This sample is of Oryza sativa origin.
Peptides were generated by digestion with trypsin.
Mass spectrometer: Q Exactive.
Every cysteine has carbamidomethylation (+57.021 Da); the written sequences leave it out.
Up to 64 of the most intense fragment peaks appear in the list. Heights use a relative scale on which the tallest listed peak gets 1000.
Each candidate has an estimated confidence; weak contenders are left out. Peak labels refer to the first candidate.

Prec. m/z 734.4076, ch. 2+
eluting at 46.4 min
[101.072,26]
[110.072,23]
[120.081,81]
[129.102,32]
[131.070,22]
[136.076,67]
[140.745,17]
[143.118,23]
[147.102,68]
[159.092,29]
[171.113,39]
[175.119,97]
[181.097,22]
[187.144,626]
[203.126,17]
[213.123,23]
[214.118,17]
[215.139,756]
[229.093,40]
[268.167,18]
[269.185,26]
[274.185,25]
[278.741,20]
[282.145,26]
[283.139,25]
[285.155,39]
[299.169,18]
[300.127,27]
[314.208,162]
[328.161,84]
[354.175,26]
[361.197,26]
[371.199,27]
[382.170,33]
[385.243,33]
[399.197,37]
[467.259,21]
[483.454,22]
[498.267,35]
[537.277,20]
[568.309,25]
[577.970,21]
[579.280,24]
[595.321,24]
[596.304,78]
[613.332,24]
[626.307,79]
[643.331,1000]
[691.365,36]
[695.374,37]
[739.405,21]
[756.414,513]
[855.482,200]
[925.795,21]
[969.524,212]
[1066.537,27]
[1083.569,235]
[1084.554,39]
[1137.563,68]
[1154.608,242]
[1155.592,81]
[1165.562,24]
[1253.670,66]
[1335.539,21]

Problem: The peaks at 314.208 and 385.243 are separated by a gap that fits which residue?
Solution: The interval measures 71.035 and matches alanine (A), residue mass 71.037.

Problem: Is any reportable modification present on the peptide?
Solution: None to report.

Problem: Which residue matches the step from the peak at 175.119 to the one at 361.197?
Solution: Between the peaks lies a gap of 186.078, matching tryptophan (W), for which the residue mass is 186.079.

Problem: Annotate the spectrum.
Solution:
| m/z | ion |
|---|---|
| 143.118 | int(VA-CO) |
| 159.092 | immonium W |
| 171.113 | int(VA) |
| 175.119 | y1 |
| 187.144 | a2 |
| 214.118 | int(NV) |
| 215.139 | b2 |
| 229.093 | int(NN) |
| 283.139 | int(PAN) |
| 285.155 | int(VAN) |
| 300.127 | int(ANN) |
| 314.208 | b3 |
| 328.161 | int(NNV) |
| 361.197 | y2 |
| 385.243 | b4 |
| 399.197 | int(VANN) |
| 595.321 | b6-H2O |
| 596.304 | b6-NH3 |
| 613.332 | b6 |
| 626.307 | y5-NH3 |
| 643.331 | y5 |
| 695.374 | b7-NH3 |
| 756.414 | y6 |
| 855.482 | y7 |
| 969.524 | y8 |
| 1066.537 | y9-NH3 |
| 1083.569 | y9 |
| 1154.608 | y10 |
| 1253.670 | y11 |

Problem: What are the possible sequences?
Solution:
- TLVANNVIPANWR | firm

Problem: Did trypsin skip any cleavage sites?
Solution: None.

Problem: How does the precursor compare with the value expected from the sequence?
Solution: The calculated m/z comes out at 734.4070, for an error of +0.9 ppm.

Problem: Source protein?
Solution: Expansin-B4 (EXPB4, Q94LR4), residues 262 to 274.

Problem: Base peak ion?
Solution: At m/z 643.331: y5, corresponding to the last 5 residues (PANWR), charge 1+.